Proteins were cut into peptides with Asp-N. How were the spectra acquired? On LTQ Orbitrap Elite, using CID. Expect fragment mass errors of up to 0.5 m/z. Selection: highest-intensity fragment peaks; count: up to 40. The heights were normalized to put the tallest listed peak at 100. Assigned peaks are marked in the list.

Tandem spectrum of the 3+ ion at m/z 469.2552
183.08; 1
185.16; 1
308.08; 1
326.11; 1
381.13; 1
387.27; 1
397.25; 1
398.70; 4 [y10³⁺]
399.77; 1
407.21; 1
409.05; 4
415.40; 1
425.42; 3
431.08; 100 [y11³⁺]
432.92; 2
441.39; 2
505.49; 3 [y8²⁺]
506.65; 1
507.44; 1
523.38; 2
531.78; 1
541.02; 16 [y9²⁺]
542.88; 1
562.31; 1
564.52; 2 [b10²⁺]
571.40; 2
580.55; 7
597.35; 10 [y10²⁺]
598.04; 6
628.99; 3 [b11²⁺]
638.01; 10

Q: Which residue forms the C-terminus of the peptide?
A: M = methionine.

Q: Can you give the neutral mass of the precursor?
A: Take the m/z, subtract 1.00728, multiply what remains by 3, and you get 1404.744 Da.

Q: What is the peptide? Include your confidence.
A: DPLAKKAFQKEM
Conf.: 0.99

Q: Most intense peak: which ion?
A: For m/z 431.08, the assignment is y11³⁺: the last 11 residues (PLAKKAFQKEM), charge 3+.

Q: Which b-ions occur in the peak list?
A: b10 and b11.

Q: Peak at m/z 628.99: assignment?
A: m/z 628.99 corresponds to b11²⁺, i.e. the first 11 residues (DPLAKKAFQKE), charge 2+.

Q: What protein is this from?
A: Probable UTP--glucose-1-phosphate uridylyltransferase (fyu1, P78811), residues 46 to 57.